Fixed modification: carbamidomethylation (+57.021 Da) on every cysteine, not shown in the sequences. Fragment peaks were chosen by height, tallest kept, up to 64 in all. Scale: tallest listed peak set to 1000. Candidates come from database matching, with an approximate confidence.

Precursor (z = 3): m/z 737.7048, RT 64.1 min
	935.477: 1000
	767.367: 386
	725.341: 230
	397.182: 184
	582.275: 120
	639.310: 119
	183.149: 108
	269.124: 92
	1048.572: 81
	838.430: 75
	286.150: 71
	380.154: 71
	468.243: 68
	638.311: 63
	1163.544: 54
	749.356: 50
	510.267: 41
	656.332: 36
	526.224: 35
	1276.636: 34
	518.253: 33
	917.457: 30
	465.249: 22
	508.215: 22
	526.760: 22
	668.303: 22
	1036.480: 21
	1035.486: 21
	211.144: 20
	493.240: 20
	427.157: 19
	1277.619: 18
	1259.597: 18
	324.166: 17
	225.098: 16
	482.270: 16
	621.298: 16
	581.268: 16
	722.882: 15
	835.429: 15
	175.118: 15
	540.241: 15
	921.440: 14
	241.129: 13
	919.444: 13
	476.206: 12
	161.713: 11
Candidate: VSHSDLQPGNQLPISSSSTTR
Match confidence: firm
Other possibilities: n/a
Modified residues: none; Theoretical neutral mass: 2210.0927 Da; Error: -0.1 ppm; Protein match: NADH:flavin oxidoreductase/NADH oxidase N-terminal domain-containing protein (CHLRE_03g210513v5, A8JBW0); Position in protein: 168-188; Organism: Chlamydomonas reinhardtii; Measured neutral mass: 2210.093 Da
Identified fragments:
y1 175.118
LP-CO internal 183.149
LP internal 211.144
SH internal 225.098
PGN internal 269.124
b3 324.166
QPGN internal 397.182
SHSD internal 427.157
y9^2+ 468.243
b5-H2O 508.215
PGNQL internal 510.267
b10^2+ 518.253
b5 526.224
b11^2+ 582.275
b6-H2O 621.298
y6 638.311
b6 639.310
y14^2+ 722.882
y7 725.341
b7-H2O 749.356
b7 767.367
y8 838.430
y9-H2O 917.457
b9 921.440
y9 935.477
b10 1035.486
y10 1048.572
b11 1163.544
b12-NH3 1259.597
b12 1276.636

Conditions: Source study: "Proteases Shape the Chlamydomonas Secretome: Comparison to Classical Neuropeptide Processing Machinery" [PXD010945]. Species: Chlamydomonas reinhardtii. Conditions of this sample: material: soluble secretome of mating gametes; extract: SDS-PAGE gel slice, tryptic digest. Proteolytic enzyme: trypsin. Instrument of acquisition: Orbitrap Fusion.